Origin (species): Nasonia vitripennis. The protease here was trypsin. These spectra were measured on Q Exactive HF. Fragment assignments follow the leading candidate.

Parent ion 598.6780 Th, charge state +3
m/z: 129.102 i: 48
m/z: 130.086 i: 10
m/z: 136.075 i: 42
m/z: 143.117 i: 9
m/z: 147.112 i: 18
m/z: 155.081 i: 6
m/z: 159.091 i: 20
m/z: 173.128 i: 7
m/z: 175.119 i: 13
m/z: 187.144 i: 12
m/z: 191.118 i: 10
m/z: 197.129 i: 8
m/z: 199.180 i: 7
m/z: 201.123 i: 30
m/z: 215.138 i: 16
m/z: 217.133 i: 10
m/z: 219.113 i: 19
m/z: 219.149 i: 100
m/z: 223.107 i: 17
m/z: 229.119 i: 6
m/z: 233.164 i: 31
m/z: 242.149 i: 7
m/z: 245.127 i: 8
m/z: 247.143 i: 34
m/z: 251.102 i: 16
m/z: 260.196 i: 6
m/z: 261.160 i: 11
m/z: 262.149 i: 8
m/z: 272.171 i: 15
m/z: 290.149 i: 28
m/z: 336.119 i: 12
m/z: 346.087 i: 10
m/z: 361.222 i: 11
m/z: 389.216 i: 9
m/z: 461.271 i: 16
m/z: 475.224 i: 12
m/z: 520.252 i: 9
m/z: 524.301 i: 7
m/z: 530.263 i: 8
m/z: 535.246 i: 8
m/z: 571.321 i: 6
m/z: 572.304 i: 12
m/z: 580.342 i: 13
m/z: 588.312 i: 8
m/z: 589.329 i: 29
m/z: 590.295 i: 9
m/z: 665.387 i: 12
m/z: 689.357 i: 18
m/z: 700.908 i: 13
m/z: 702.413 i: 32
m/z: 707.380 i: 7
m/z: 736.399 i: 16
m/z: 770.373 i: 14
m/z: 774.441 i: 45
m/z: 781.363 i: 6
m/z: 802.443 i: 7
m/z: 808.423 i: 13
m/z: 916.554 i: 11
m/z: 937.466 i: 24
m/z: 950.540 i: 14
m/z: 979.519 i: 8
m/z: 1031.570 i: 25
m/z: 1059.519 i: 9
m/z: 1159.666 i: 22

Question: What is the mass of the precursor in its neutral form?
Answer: Neutral mass = 3 × (m/z − 1.00728) = 1793.012 Da.

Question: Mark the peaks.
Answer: 219.149 a2 | 129.102 y1-H2O | 774.441 y14^2 | 247.143 b2 | 702.413 y6 | 589.329 y5 | 290.149 internal FAA | 1031.570 y9 | 1159.666 y10 | 147.112 y1 | 461.271 y4 | 580.342 y10^2 | 700.908 y13^2 | 572.304 y5-NH3 | 665.387 y12^2 | 130.086 y1-NH3 | 389.216 internal VFAA | 979.519 b9 | 242.149 internal AAV | 571.321 y5-H2O | 260.196 y2

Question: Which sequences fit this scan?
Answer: FVFAAVKDTILQSNLK [confident, 99%]

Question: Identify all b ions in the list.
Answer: b2 and b9.

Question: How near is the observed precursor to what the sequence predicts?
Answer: Calculated m/z 598.6769 implies an error of +1.9 ppm.

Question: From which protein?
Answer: Guanine nucleotide-binding protein subunit alpha (A0A7M7QJB5), residues 376 to 391 (shared; other genes: 2).